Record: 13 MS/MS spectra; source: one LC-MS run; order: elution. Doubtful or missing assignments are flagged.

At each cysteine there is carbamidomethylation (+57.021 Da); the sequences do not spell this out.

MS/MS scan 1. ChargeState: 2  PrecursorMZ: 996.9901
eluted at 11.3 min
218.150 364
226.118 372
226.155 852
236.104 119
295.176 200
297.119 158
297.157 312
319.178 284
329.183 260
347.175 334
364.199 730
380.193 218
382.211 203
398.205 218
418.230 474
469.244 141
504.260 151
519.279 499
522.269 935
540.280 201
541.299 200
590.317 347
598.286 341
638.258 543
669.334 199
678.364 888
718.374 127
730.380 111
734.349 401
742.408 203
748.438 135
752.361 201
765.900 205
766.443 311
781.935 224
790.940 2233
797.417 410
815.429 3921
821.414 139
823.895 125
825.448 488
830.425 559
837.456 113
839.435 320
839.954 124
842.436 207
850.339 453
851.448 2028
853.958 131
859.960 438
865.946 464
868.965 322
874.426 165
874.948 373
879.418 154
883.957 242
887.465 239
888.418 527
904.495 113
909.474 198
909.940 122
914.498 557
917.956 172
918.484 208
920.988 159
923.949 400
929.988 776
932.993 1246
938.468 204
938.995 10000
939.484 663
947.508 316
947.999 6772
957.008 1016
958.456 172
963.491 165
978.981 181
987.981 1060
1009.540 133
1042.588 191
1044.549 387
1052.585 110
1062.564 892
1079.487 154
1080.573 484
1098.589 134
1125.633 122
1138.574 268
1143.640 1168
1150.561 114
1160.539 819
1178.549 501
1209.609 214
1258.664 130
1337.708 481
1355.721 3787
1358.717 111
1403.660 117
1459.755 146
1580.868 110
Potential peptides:
#1 SASS(+79.97)PKPDTKVPQATAEAK: 98%
What each peak is:
218.150,y2
226.118,internal PQ
226.155,internal PK
297.157,internal PQA
329.183,y3-H2O
398.205,internal PQAT
418.230,y4
469.244,internal PQATA
519.279,y5
540.280,b6-H3PO4
541.299,internal PDTKV
590.317,y6
598.286,internal PQATAE
638.258,b6
678.364,y13++
718.374,y7
742.408,y14++
752.361,b8-H3PO4
781.935,y15-H2O++
790.940,y15++
797.417,y8-H2O
815.429,y8
823.895,b16++
825.448,y16-H3PO4++
839.435,b17-H3PO4++
850.339,b8
868.965,y17-H3PO4++
874.948,b18-H3PO4++
879.418,b17-H2O++
888.418,b17++
914.498,y9
917.956,y17++
947.999,precursor-H3PO4++
987.981,precursor-H2O++
1042.588,y10
1079.487,b10
1080.573,b11-H3PO4
1125.633,y11-H2O
1143.640,y11
1150.561,a11
1160.539,b11-H2O
1178.549,b11
1258.664,y12
1337.708,y13-H2O
1355.721,y13
1403.660,b13
1580.868,y15

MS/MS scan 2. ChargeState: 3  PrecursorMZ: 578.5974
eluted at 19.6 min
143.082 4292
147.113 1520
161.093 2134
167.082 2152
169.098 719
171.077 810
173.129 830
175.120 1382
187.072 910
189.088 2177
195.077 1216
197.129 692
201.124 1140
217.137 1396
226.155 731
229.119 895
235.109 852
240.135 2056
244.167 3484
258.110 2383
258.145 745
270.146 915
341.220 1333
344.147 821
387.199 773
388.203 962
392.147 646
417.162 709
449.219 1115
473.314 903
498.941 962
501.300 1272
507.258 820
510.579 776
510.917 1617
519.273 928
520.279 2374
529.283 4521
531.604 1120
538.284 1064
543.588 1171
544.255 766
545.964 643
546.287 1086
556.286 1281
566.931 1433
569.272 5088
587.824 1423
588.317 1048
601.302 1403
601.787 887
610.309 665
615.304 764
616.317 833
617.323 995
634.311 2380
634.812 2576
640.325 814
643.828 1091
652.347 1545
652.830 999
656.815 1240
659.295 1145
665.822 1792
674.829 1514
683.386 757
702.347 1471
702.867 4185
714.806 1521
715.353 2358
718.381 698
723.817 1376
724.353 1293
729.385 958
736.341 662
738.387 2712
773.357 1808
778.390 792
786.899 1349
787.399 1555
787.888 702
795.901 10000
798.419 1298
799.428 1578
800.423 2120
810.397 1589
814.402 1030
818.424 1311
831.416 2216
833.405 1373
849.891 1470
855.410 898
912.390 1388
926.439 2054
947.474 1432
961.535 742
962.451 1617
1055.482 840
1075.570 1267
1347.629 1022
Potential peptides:
#1 STVEDFEANTS(+79.97)PTKK: 80%
#2 STVEDFEANT(+79.97)SPTKK: 10%
What each peak is for the first candidate:
147.113,y1
161.093,a2
171.077,b2-H2O
189.088,b2
270.146,b3-H2O
473.314,y4
601.787,y10++
610.309,y11-H3PO4++
640.325,y5
659.295,y11++
674.829,y12-H3PO4++
714.806,y12-H2O++
723.817,y12++
724.353,y13-H3PO4++
773.357,y13++
855.410,y7
926.439,y8
1055.482,y9

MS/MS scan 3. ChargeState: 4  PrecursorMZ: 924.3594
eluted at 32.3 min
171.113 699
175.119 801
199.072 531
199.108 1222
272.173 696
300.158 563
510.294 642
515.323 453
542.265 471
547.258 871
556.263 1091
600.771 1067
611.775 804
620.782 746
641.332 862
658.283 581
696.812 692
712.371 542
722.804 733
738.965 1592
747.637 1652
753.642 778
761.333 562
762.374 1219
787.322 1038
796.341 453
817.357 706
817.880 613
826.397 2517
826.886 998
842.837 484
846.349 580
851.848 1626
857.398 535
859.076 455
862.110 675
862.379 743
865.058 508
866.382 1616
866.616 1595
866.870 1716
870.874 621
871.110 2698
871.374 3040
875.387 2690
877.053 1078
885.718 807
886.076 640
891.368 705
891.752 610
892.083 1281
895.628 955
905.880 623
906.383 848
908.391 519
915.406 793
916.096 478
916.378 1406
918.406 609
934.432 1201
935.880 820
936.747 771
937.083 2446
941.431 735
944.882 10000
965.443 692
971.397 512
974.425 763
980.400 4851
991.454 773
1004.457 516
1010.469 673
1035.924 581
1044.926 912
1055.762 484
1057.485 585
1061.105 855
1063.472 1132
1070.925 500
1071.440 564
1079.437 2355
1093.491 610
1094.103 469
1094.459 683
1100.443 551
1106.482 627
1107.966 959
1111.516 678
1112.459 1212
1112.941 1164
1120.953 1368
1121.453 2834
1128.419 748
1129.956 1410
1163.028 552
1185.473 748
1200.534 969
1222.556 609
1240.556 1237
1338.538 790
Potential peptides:
#1 TPTPLMANDS(+79.97)TETS(+79.97)EAGEEEEDHEGDSENKER: 85%
#2 TPTPLMANDST(+79.97)ETS(+79.97)EAGEEEEDHEGDSENKER: 10%
What each peak is for the first candidate:
171.113,a2
175.119,y1
199.108,b2
300.158,b3
510.294,b5
600.771,y10++
641.332,b6
658.283,y11++
712.371,b7
722.804,y12++
762.374,y6
787.322,y13++
842.837,y14-H2O++
851.848,y14++
916.378,y15++
934.432,y8
935.880,y16-H2O++
941.431,b9
944.882,y16++
971.397,y17-H2O++
980.400,y17++
1010.469,b10-H3PO4
1035.924,y18-H2O++
1044.926,y18++
1063.472,y9
1079.437,y19-H3PO4++
1111.516,b11-H3PO4
1128.419,y19++
1129.956,y20-H3PO4++
1200.534,y10
1240.556,b12-H3PO4
1338.538,b12

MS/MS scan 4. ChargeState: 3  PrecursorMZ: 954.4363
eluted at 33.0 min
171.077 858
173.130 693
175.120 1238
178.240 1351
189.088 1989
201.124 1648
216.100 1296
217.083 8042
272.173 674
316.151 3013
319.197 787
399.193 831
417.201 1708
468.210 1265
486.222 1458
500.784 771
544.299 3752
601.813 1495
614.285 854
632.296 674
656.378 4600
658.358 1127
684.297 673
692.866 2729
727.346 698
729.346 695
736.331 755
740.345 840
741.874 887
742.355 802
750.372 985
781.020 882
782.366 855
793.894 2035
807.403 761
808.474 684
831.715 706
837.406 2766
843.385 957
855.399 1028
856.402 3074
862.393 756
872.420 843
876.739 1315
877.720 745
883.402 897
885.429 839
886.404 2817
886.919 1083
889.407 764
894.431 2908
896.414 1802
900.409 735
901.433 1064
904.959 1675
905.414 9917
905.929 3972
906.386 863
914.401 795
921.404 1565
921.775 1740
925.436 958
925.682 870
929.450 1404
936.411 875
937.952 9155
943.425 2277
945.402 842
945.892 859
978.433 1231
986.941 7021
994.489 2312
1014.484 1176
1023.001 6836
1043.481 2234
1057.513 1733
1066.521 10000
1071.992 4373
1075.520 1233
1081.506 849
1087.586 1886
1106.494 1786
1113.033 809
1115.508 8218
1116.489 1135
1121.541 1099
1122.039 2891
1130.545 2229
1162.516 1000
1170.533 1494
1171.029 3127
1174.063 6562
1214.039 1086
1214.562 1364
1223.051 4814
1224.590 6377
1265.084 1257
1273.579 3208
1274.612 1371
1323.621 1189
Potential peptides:
#1 SEVTSQSGLSNSSDS(+79.97)LDSSTRPPSVTR: 95%
What each peak is:
173.130,internal VT-CO
175.120,y1
189.088,a2
201.124,internal VT
216.100,internal SQ
217.083,b2
316.151,b3
399.193,b4-H2O
417.201,b4
486.222,b5-H2O
500.784,y9++
544.299,y10++
601.813,y11++
614.285,b6-H2O
632.296,b6
656.378,y6
658.358,y12++
692.866,y13-H3PO4++
750.372,y14-H3PO4++
793.894,y15-H3PO4++
837.406,y16-H3PO4++
886.404,y16++
894.431,y17-H3PO4++
921.775,precursor-H3PO4+++
937.952,y18-H3PO4++
943.425,y17++
978.433,y18-NH3++
986.941,y18++
994.489,y19-H3PO4++
1023.001,y20-H3PO4++
1043.481,y19++
1066.521,y21-H3PO4++
1071.992,y20++
1087.586,y10
1106.494,y21-H2O++
1115.508,y21++
1130.545,y22-H3PO4++
1170.533,y22-H2O++
1171.029,y22-NH3++
1174.063,y23-H3PO4++
1214.039,y23-H2O++
1223.051,y23++
1224.590,y24-H3PO4++
1273.579,y24++

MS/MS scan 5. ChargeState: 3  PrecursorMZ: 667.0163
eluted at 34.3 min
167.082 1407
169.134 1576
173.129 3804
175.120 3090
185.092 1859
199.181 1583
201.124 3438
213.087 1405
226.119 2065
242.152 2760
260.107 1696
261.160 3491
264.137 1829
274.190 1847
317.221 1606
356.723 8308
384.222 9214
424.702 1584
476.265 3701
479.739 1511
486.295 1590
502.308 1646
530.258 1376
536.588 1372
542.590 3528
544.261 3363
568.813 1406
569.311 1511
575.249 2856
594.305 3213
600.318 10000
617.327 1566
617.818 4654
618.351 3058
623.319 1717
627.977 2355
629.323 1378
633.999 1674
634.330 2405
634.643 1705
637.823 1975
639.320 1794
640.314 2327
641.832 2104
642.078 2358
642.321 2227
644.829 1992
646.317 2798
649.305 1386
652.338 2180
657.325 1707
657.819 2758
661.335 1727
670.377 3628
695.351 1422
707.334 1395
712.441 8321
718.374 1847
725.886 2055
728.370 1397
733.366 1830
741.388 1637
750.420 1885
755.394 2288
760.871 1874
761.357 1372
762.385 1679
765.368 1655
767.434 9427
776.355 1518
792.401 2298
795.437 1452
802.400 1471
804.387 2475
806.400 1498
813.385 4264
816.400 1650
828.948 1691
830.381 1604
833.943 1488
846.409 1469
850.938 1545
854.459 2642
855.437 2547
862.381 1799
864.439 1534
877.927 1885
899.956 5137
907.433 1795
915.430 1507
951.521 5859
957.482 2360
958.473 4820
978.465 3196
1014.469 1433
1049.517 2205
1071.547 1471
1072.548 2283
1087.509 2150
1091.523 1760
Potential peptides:
#1 LSPAKS(+79.97)PSLSPSPPSPIEK: 75%
#2 LSPAKSPS(+79.97)LSPSPPSPIEK: 10%
What each peak is for the first candidate:
173.129,a2
201.124,b2
384.222,y7++
424.702,b8++
476.265,y9++
486.295,y4
629.323,y18+++
661.335,precursor-NH3+++
670.377,y6
733.366,a7
750.420,b8-H3PO4
761.357,b7
767.434,y7
830.381,b8-H2O
854.459,y8
899.956,y17++
951.521,y9

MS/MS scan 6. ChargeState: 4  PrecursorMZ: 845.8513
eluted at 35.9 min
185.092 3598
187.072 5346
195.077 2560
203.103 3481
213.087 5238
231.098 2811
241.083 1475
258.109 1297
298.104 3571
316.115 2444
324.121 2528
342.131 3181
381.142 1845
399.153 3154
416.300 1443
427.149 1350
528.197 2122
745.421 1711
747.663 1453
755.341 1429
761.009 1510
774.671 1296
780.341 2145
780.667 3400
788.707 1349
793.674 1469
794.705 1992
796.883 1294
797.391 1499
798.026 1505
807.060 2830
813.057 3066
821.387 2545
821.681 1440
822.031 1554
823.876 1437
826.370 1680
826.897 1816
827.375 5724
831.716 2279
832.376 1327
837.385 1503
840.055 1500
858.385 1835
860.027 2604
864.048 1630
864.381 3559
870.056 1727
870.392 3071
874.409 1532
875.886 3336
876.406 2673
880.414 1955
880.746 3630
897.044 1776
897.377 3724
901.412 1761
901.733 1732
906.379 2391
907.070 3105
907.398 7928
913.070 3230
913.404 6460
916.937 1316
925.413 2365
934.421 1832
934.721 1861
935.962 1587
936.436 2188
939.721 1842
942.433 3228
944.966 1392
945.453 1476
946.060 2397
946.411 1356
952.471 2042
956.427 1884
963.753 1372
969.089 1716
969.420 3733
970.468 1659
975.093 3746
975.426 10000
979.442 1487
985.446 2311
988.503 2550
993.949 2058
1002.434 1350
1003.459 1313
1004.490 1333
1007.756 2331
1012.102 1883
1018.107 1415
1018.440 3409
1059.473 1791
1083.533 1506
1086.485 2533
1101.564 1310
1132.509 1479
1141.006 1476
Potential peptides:
#1 ETEGEEQAQYMHVGS(+79.97)CQHLS(+79.97)SSAEELRK: 40%
#2 ETEGEEQAQYMHVGS(+79.97)CQHLSSS(+79.97)AEELRK: 25%
#3 ETEGEEQAQYMHVGS(+79.97)CQHLSS(+79.97)SAEELRK: 20%
What each peak is for the first candidate:
203.103,a2
213.087,b2-H2O
231.098,b2
342.131,b3-H2O
399.153,b4-H2O
416.300,y3
528.197,b5-H2O
745.421,y6
860.027,y21+++
875.886,y15-H3PO4++
925.413,y16-H3PO4++
988.503,y9-H3PO4
993.949,y17-H3PO4++
1007.756,y25+++
1059.473,y18-H3PO4++
1086.485,y9
1141.006,y19-H3PO4++

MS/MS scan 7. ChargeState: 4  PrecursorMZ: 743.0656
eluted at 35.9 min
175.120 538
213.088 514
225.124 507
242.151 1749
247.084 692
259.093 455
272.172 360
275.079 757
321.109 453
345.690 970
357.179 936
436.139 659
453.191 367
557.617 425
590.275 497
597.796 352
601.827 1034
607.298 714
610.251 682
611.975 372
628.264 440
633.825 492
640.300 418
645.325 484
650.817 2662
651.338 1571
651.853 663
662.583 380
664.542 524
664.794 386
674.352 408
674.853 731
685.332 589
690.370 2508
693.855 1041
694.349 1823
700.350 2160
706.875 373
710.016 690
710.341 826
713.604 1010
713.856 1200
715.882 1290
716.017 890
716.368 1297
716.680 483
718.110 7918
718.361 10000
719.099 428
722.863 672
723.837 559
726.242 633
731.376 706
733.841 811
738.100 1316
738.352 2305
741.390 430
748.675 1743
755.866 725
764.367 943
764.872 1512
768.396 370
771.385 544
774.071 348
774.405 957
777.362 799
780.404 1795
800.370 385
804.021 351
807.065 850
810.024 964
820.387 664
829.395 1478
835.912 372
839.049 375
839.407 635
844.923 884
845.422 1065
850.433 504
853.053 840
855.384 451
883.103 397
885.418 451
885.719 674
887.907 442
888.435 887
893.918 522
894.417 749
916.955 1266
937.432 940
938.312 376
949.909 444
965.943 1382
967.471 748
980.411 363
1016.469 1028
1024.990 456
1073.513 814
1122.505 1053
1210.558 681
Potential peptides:
#1 LQDS(+79.97)SDPDTGSEEEVSSRLS(+79.97)PPHSPR: 40%
#2 LQDSS(+79.97)DPDTGSEEEVSSRLS(+79.97)PPHSPR: 35%
#3 LQDS(+79.97)SDPDTGSEEEVSS(+79.97)RLSPPHSPR: 10%
#4 LQDSS(+79.97)DPDTGSEEEVSS(+79.97)RLSPPHSPR: 10%
What each peak is for the first candidate:
175.120,y1
225.124,b2-NH3
242.151,b2
272.172,y2
345.690,y6++
357.179,b3
601.827,y11-H3PO4++
607.298,y10++
628.264,b6-H3PO4
650.817,y11++
690.370,y6
700.350,y12++
715.882,y13-H3PO4++
726.242,b6
748.675,y20+++
755.866,y13-H2O++
764.872,y13++
780.404,y14-H3PO4++
820.387,y14-H2O++
829.395,y14++
844.923,y15-H3PO4++
845.422,y15-H3PO4++ isotope
888.435,y16-H3PO4++
893.918,y15++
894.417,y15++ isotope
916.955,y17-H3PO4++
937.432,y16++
938.312,b8
965.943,y17++
967.471,y18-H3PO4++
1016.469,y18++
1024.990,y19-H3PO4++
1073.513,y20-H3PO4++
1122.505,y20++

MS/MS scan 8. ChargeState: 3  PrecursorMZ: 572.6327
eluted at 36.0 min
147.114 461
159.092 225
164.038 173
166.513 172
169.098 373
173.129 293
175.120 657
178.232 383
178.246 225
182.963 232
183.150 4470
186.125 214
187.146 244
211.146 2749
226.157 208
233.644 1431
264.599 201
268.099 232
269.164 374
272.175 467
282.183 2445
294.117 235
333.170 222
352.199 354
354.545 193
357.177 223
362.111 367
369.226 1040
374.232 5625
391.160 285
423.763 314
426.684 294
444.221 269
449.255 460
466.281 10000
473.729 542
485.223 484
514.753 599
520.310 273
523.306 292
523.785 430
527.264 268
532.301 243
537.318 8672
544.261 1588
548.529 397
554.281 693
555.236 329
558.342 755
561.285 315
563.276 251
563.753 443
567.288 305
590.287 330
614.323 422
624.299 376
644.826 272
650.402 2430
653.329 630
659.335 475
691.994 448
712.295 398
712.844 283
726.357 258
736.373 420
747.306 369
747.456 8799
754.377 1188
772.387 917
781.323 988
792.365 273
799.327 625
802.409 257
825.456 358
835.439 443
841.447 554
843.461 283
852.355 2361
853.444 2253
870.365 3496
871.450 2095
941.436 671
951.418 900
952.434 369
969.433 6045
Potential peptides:
#1 KTSS(+79.97)LDSAVPIAPPPR: 55%
#2 KTS(+79.97)SLDSAVPIAPPPR: 20%
#3 KT(+79.97)SSLDSAVPIAPPPR: 20%
What each peak is for the first candidate:
169.098,internal AP
175.120,y1
183.150,internal PI-CO
211.146,internal PI
233.644,y4++
269.164,y5++
272.175,y2
282.183,internal PIA
352.199,y3-NH3
369.226,y3
374.232,y7++
391.160,b7-H2O++
423.763,y8++
426.684,b8-H2O++
449.255,y4-NH3
466.281,y4
485.223,b9++
537.318,y5
590.287,b11++
614.323,b6-H3PO4
650.402,y6
712.295,b6
747.456,y7
772.387,b8-H3PO4
781.323,b7-H2O
799.327,b7
852.355,b8-H2O
870.365,b8
871.450,b9-H3PO4
941.436,a9
951.418,b9-H2O
969.433,b9

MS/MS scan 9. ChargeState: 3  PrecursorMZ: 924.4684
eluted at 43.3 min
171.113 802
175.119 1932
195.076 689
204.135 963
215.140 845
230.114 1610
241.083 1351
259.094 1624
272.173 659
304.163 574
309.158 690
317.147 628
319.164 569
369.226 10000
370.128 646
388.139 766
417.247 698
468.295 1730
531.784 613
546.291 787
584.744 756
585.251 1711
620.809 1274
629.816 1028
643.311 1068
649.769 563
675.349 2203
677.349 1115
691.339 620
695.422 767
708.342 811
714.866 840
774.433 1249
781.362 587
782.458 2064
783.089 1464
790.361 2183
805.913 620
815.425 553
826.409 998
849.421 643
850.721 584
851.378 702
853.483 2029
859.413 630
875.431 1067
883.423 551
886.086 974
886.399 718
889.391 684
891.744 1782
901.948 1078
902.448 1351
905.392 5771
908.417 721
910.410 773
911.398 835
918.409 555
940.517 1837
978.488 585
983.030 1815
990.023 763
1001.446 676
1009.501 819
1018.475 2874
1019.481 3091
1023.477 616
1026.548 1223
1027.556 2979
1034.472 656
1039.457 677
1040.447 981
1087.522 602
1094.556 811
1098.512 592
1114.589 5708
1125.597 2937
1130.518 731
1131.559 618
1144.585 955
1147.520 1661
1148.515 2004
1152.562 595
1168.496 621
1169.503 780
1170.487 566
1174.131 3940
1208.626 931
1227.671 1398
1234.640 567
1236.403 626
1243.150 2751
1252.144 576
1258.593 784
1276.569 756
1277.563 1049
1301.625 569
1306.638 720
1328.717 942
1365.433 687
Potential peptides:
#1 AVSS(+79.97)PPTSPRPGSAATISSSASNIVPPR: 85%
#2 AVS(+79.97)SPPTSPRPGSAATISSSASNIVPPR: 10%
What each peak is for the first candidate:
171.113,b2
175.119,y1
230.114,internal SAA
272.173,y2
369.226,y3
468.295,y4
695.422,y6
782.458,y7
853.483,y8
940.517,y9
983.030,y20++
1026.548,y21++
1027.556,y10
1114.589,y11
1125.597,y23++
1174.131,y24++
1208.626,y25-H3PO4++
1227.671,y12
1252.144,y26-H3PO4++
1328.717,y13

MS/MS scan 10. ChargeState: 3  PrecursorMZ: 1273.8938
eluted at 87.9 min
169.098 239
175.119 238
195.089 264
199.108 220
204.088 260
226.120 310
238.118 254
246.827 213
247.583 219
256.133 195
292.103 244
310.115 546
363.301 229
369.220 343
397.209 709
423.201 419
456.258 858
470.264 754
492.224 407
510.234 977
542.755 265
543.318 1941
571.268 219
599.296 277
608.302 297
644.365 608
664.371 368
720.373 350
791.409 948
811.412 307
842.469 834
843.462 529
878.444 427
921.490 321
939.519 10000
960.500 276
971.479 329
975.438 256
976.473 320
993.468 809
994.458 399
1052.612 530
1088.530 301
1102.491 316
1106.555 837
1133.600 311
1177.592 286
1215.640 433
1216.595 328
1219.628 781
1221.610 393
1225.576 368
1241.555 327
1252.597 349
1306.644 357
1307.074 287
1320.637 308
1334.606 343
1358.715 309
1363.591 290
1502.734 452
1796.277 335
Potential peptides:
#1 GHDLSPLASDILTNTS(+79.97)GS(+79.97)M(+15.99)DEGDDYLPPTTPAVEK: 30%
#2 GHDLSPLASDILTNT(+79.97)SGS(+79.97)M(+15.99)DEGDDYLPPTTPAVEK: 15%
#3 GHDLSPLASDILT(+79.97)NTSGS(+79.97)M(+15.99)DEGDDYLPPTTPAVEK: 15%
#4 GHDLSPLASDILT(+79.97)NTS(+79.97)GSM(+15.99)DEGDDYLPPTTPAVEK: 15%
What each peak is for the first candidate:
169.098,internal PA
195.089,b2
199.108,internal PT
292.103,b3-H2O
310.115,b3
397.209,internal PPTT
423.201,b4
470.264,y9++
492.224,b5-H2O
510.234,b5
543.318,y5
644.365,y6
720.373,b7
791.409,b8
842.469,y8
878.444,b9
939.519,y9
993.468,b10
1052.612,y10
1106.555,b11
1219.628,b12
1502.734,y14

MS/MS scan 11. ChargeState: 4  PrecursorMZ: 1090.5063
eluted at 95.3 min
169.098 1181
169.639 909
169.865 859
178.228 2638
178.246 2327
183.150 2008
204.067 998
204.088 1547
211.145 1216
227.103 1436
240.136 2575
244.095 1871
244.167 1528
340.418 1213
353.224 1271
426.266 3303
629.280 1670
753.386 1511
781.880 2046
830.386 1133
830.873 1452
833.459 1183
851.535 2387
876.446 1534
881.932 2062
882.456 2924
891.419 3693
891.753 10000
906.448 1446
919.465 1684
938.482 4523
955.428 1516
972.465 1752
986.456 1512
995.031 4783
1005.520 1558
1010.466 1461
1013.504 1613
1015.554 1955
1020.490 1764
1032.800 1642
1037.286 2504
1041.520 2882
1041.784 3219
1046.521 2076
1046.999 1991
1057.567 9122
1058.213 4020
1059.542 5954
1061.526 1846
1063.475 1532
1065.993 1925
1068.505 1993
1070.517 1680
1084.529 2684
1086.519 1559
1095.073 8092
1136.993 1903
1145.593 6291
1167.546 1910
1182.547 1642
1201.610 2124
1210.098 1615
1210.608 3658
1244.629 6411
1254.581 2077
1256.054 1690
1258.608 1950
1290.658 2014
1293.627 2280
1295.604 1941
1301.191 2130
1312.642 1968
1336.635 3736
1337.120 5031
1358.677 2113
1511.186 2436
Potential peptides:
#1 LPPIHQFS(+79.97)IESDTDLS(+79.97)ETAELIEEYEVFDPTRPRPK: 65%
#2 LPPIHQFSIES(+79.97)DTDLS(+79.97)ETAELIEEYEVFDPTRPRPK: 15%
What each peak is for the first candidate:
183.150,a2
211.145,b2
244.167,y2
426.266,y7++
781.880,b14-H3PO4++
830.873,b14++
833.459,b7
851.535,y7
881.932,y14++
938.482,y15++
972.465,y24+++
986.456,b17-H3PO4++
995.031,y16++
1015.554,b9-H3PO4
1059.542,y17++
1095.073,y18++
1136.993,b20-H3PO4++
1145.593,y19++
1201.610,y20-NH3++
1210.098,y20++
1210.608,y20++ isotope
1244.629,y21-H3PO4++
1293.627,y21++
1358.677,y23-H3PO4++

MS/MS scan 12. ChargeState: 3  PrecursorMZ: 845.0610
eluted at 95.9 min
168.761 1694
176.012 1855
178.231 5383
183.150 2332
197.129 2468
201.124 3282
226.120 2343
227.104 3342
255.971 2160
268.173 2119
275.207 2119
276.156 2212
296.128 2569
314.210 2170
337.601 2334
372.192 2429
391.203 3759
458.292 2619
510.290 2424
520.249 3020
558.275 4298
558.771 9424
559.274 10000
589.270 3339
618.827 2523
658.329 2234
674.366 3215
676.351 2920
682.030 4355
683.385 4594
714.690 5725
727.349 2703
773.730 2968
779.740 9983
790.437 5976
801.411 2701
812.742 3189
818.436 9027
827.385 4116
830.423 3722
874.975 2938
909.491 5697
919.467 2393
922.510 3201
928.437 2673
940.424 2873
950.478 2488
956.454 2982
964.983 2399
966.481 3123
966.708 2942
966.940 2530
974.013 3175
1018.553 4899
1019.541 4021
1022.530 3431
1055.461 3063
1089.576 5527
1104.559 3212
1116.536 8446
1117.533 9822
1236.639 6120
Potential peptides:
#1 (-17.03)-QLS(+79.97)PES(+79.97)LGTLQFGELSLGKEEK: 90%
What each peak is:
197.129,a2
276.156,y2
314.210,internal LSL
391.203,b4-H3PO4
520.249,b5-H3PO4
618.827,y11++
790.437,y7
818.436,y15++
874.975,y16++
909.491,y17-H3PO4++
974.013,y18-H3PO4++
1022.530,y19-H3PO4++
1089.576,y10
1236.639,y11

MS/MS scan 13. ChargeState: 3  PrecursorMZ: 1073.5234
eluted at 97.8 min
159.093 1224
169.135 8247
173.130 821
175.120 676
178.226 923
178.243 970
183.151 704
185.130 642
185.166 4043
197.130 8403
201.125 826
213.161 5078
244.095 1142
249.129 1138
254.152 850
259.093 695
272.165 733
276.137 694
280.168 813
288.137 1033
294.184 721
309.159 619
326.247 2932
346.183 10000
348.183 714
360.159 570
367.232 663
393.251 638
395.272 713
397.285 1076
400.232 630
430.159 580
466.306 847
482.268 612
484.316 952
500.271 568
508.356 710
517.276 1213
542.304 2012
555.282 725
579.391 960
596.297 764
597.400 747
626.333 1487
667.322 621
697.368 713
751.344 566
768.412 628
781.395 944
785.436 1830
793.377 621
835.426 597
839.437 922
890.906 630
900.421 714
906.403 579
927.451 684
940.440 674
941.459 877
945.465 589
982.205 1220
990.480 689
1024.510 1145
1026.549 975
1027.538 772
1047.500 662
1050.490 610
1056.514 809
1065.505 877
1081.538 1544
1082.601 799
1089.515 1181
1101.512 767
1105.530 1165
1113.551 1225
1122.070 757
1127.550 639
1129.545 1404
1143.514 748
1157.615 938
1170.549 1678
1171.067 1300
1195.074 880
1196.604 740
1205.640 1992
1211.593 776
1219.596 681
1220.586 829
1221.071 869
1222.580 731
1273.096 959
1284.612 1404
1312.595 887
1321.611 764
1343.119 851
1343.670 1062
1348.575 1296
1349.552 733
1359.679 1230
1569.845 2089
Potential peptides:
#1 (+42.01)-MEEPLS(+79.97)PPPESGLLSPLLQGGGAAAAPEPGAR: 75%
#2 (+42.01)-MEEPLSPPPESGLLS(+79.97)PLLQGGGAAAAPEPGAR: 10%
What each peak is for the first candidate:
175.120,y1
400.232,y4
596.297,y14-H2O++
626.333,y6
697.368,y7
768.412,y8
839.437,y9
1024.510,y12
1081.538,y13
1205.640,y26++

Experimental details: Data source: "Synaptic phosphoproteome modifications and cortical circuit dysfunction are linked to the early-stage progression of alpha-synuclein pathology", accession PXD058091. Sample source (organism): Mus musculus. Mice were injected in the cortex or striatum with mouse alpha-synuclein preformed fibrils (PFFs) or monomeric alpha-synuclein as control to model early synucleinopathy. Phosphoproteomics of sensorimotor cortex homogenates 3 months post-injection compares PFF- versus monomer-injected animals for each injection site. Proteins were proteolysed with trypsin. MS/MS on Orbitrap Fusion Lumos, fragmentation by HCD.